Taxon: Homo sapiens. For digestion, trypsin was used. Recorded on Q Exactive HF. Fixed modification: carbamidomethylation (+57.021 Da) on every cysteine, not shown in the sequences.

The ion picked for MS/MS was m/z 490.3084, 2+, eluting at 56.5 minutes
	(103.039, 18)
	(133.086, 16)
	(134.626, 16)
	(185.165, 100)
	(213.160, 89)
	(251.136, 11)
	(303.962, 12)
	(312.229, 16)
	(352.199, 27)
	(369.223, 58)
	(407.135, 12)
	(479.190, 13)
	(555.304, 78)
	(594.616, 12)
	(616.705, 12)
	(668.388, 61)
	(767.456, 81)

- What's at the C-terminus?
  Arginine, R.

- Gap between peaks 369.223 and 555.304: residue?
  The gap equals 186.081 and corresponds to tryptophan (W), which has a residue mass of 186.079.

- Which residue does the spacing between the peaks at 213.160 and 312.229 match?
  Delta = 99.069; match: valine (V) (residue mass 99.068).

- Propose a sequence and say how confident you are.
  LVVIWPPR
ID confidence: almost certain

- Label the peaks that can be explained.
  a2 185.165 | b2 213.160 | b3 312.229 | y3-NH3 352.199 | y3 369.223 | y4 555.304 | y5 668.388 | y6 767.456

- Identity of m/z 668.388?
  m/z 668.388 is assigned as y5, that is, the last 5 residues (IWPPR), charge 1+.